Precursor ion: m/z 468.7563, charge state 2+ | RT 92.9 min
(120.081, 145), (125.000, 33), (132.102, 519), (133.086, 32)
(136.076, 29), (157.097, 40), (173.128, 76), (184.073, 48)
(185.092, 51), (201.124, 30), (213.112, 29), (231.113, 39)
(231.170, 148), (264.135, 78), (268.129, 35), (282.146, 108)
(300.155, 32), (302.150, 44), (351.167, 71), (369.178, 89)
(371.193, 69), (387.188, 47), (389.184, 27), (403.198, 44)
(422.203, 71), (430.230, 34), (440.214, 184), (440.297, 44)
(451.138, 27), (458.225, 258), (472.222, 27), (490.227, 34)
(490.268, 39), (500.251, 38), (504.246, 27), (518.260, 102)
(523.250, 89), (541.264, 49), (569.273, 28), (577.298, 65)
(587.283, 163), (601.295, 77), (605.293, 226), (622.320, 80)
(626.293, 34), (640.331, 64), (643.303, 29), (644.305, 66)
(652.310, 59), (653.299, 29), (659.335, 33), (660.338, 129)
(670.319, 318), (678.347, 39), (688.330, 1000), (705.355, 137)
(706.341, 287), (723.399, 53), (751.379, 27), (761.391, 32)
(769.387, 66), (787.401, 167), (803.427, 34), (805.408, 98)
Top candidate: SPTTAFTVL
Confidence: firm
Modifications: none | Formula: C43H69N9O14 | Precursor mass error: +1.8 ppm | Share of listed intensity explained: 64% | Backbone bonds with an ion: 6 of 8 | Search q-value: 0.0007 | From protein: SH3KBP1-binding protein 1 (SHKBP1, Q8TBC3) | Species: Homo sapiens | Measured neutral mass: 935.498 Da | Residues the ladder does not order: S1-P2
Peak identities:
132.102,y1 +L
231.170,y2 +V
185.092,b2 +SP
387.188,b4 +TT
458.225,b5 +A
605.293,b6 +F
706.341,b7 +T
805.408,b8 +V
268.129,b3-H2O
369.178,b4-H2O
440.214,b5-H2O
587.283,b6-H2O
688.330,b7-H2O
787.401,b8-H2O
157.097,a2
430.230,a5
577.298,a6
678.347,a7
173.128,int(TV-CO)
201.124,int(TV)
282.146,int(PTT-H2O)
300.155,int(PTT)
371.193,int(PTTA)
518.260,int(PTTAF)
120.081,imm(F)

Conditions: Derived from Homo sapiens. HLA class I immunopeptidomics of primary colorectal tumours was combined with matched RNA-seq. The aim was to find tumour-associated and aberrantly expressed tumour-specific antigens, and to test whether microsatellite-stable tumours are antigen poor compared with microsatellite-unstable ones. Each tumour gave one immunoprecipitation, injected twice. Experimental condition: material: primary tumor tissue (colon); clinical group: colorectal adenocarcinoma; extract: HLA class I peptides (W6/32 immunoprecipitation). Data were acquired on peptides that had not been treated with a protease. Instrument = Orbitrap Ascend.